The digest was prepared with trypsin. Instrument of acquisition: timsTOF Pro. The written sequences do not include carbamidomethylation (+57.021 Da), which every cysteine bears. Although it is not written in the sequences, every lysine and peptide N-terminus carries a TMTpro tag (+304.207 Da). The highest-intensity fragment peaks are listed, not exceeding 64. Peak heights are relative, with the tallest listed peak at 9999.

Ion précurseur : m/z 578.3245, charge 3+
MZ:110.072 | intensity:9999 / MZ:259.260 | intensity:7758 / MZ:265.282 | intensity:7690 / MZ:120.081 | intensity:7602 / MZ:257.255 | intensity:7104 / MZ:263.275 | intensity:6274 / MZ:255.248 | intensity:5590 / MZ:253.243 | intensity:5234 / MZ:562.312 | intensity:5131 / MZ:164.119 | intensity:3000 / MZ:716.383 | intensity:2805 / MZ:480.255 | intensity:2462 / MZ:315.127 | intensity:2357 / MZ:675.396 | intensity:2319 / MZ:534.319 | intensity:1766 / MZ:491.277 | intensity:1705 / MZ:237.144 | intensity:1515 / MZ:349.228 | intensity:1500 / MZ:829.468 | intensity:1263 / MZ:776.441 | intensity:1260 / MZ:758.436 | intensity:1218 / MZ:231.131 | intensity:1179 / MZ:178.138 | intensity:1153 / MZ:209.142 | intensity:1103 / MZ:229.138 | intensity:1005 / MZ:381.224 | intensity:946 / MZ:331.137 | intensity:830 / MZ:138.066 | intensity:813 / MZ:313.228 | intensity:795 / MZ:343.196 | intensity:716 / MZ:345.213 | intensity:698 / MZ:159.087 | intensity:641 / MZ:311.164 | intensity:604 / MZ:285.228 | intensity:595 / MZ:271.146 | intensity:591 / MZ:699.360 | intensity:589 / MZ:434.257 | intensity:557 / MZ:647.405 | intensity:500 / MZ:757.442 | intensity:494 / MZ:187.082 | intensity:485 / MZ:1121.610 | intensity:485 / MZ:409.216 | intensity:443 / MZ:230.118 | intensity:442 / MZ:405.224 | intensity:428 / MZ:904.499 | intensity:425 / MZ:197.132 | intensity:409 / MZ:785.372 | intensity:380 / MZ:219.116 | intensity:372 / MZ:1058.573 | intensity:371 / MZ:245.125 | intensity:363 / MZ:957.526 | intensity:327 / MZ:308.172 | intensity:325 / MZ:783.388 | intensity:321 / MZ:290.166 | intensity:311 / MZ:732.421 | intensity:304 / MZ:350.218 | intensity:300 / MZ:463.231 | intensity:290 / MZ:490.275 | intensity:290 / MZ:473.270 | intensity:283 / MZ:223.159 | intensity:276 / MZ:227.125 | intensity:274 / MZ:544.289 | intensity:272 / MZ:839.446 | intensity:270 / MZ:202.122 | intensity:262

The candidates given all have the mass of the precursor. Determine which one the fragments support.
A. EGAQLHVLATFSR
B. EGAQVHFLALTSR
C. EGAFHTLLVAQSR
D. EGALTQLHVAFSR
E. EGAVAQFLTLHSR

D, which is EGALTQLHVAFSR.

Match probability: 0.99
Ion assignments:
imm. H	110.072
imm. F	120.081
y2-17	245.125
y5^2	290.166
HVA internal	308.172
LTQ internal	343.196
LHV internal	350.218
y3	409.216
b1	434.257
y4-17	463.231
b2-18	473.270
y4	480.255
b2	491.277
a3	534.319
b3	562.312
a4	647.405
b4	675.396
y6-17	699.360
y6	716.383
b5-18	758.436
b5	776.441
y7	829.468
b6	904.499
y8	957.526
y9	1058.573